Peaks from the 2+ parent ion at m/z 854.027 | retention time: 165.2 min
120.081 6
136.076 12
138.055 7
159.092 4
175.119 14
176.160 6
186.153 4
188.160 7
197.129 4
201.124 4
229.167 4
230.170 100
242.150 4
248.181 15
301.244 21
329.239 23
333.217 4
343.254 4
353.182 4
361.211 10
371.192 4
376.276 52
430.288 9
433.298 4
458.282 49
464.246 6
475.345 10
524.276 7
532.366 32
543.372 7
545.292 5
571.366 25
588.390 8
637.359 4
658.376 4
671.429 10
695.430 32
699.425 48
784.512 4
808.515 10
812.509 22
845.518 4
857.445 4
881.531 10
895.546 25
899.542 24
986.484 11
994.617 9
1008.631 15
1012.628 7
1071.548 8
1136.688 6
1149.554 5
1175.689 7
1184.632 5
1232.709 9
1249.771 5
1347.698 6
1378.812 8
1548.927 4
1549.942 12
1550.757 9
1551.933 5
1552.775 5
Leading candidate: (tmt)-VELQISIYGVK(tmt) [almost certain]
Monoisotopic mass: 1706.0384 Da; Explained intensity: 75%; Bond coverage: 10 of 10; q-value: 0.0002; From protein: PTB domain-containing engulfment adapter protein 1 (GULP1, Q9UBP9); Location: 70-80; Species: Homo sapiens; Stretches of unproven order: none
Peaks accounted for: 136.076: imm(Y) | 201.124: IS internal | 230.170: tag ion | 242.150: LQ internal | 301.244: a1 | 329.239: b1 | 353.182: ELQ-H2O internal | 371.192: ELQ internal | 376.276: y1 | 430.288: a2 | 458.282: b2 | 475.345: y2 | 532.366: y3 | 543.372: a3 | 571.366: b3 | 671.429: a4 | 695.430: y4 | 699.425: b4 | 784.512: a5 | 808.515: y5 | 812.509: b5 | 845.518: prec-NH3++ | 881.531: b6-H2O | 895.546: y6 | 899.542: b6 | 994.617: b7-H2O | 1008.631: y7 | 1012.628: b7 | 1136.688: y8 | 1175.689: b8 | 1232.709: b9 | 1249.771: y9 | 1378.812: y10
Likely co-fragmented peptide: (tmt)-MYLGYEYVTAIR (2+, m/z 854.45): 175.119: y1 | 524.276: b2 | 637.359: b3 | 857.445: b5 | 986.484: b6 | 1071.548: y9 | 1149.554: b7 | 1184.632: y10 | 1347.698: y11

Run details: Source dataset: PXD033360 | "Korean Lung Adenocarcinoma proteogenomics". Organism(s): Homo sapiens. The sample: material: lung tissue; clinical group: never-smoker lung adenocarcinoma without EGFR or ALK alteration; extract: tryptic peptides, high-pH reversed-phase fraction, global proteome; fraction: 17. Proteolysis was carried out with trypsin. Instrument used: Q Exactive. Fragmentation used: HCD.